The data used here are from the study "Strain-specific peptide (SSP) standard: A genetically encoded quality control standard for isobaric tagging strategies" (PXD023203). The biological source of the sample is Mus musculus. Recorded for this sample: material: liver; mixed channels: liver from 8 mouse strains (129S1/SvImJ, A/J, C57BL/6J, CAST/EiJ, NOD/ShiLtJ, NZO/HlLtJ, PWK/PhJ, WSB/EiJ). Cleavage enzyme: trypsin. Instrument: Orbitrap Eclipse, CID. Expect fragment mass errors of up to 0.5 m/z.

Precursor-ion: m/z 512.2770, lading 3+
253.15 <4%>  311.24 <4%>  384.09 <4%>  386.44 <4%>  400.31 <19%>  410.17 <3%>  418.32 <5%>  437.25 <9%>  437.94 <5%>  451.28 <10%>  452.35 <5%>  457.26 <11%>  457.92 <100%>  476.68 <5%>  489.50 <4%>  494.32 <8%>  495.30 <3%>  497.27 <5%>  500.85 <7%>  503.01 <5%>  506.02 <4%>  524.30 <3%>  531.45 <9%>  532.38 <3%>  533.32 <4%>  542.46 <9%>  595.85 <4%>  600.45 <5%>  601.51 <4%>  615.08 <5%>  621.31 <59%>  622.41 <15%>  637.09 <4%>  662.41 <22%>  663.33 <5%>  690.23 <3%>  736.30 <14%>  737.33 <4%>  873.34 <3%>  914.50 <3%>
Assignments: 311.24 y5++; 400.31 b4++; 418.32 b1; 437.25 y7++; 457.92 b5++; 524.30 y4; 531.45 b2; 532.38 b2 iso1; 621.31 y5; 622.41 y5 iso1; 662.41 b3; 663.33 b3 iso1; 736.30 y6; 737.33 y6 iso1; 873.34 y7; 914.50 b5
Match: (tmtpro)-IIMHDPFAMR (confidence 99%)
Mods: a TMTpro tag on the N-terminus | Molecular formula: C63[13C]7H112N16[15N]2O16S2 | Theoretical neutral mass: 1533.8121 Da | Explained intensity: 69% | Bonds covered: 6 of 9 | Taxon: Mus musculus | Measured neutral mass: 1533.809 Da | Stretches of unproven order: F7-R10